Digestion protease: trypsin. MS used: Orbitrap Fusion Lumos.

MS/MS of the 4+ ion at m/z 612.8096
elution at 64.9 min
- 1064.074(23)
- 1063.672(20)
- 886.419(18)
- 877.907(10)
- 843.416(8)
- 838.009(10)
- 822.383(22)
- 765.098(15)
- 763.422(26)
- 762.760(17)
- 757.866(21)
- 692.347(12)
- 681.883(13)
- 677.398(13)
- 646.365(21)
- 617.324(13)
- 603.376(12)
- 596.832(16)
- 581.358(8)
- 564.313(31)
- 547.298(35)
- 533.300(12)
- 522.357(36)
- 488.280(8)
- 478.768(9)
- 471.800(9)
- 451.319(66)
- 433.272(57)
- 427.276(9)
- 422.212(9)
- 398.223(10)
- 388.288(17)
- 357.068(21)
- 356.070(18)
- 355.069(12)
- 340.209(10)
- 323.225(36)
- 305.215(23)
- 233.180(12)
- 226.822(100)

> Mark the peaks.
b1: 433.272
b2: 564.313
cleaved tag: 305.215
y14++: 822.383
y13++: 757.866
y15++: 886.419
b3: 677.398
y5: 617.324
y12++: 692.347
y15-NH3++: 877.907
y7++: 422.212
y4: 488.280
y7: 843.416

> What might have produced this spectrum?
(+304.21)-QMLQEMGREPTPEELAER
Confidence: almost certain
Could also be: -

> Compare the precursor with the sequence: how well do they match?
The m/z calculates to 612.8100, so the error is -0.7 ppm.

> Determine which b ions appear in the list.
b1, b2 and b3.